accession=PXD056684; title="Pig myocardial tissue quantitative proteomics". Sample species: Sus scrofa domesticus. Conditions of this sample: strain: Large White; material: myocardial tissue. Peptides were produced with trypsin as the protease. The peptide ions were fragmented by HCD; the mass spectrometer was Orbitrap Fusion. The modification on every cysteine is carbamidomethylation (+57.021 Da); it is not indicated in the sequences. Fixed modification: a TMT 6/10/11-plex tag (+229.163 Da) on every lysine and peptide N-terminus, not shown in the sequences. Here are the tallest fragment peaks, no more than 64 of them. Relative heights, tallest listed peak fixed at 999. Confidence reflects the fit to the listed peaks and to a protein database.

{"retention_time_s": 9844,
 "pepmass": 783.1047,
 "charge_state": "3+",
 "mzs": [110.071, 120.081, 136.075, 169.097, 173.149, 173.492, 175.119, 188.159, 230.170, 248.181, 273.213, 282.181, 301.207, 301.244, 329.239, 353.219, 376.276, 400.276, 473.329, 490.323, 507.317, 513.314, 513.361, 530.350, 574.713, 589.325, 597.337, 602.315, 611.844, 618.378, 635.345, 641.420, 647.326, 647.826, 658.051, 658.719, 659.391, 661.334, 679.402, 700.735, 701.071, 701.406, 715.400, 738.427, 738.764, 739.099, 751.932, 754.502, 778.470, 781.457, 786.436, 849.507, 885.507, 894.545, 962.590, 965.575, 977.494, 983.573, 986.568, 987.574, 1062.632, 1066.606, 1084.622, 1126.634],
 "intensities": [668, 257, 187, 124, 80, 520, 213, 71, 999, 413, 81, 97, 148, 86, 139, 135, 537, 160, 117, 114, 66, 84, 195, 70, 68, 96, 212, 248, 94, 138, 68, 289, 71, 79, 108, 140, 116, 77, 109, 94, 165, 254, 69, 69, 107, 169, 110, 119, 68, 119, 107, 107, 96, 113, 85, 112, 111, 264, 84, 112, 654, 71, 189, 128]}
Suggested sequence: VAIQLNDTHPALAIPELM(+15.99)R - high, 98%
Mods: oxidation on M18
Elemental formula: C101[13C]4H176N27[15N]O30S
Calculated monoisotopic mass: 2346.2932 Da
Precursor mass error: -0.4 ppm
Measured neutral mass: 2346.292 Da
Residues the ladder does not order: N6-D7, P10-L12, A13-I14, P15-M18
What each peak is: 110.071 is imm(H), 175.119 is y_1, 230.170 is tag ion, 282.181 is int. PAL, 301.244 is a_1, 329.239 is b_1, 353.219 is int. PALA, 400.276 is b_2, 513.361 is b_3, 597.337 is y_5-CH4SO, 641.420 is b_4, 661.334 is y_5, 751.932 is b_12²⁺, 754.502 is b_5, 781.457 is y_7-CH4SO, 894.545 is y_8-CH4SO, 965.575 is y_9-CH4SO, 983.573 is b_7, 1062.632 is y_10-CH4SO, 1066.606 is b_8-H2O, 1084.622 is b_8, 1126.634 is y_10